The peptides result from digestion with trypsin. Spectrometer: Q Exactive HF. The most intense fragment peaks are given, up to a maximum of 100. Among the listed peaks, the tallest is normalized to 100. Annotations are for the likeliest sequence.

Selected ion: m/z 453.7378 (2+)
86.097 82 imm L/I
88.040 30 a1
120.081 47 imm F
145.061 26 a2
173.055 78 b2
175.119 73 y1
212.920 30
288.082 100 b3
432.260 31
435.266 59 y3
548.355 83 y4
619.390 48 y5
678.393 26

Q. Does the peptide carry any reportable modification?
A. No.

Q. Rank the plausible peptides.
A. DGDALFLR
Chance of being right: 0.99

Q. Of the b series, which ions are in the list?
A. b2 and b3.

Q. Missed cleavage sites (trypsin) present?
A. The peptide contains none.

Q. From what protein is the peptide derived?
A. Single-stranded DNA-binding protein (NMQ05_17920, A0ACD4B6E4, Microbacterium maritypicum), residues 49 to 56 (shared; other genes: 1).

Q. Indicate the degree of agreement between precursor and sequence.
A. Calculated m/z: 453.7376; error: +0.4 ppm.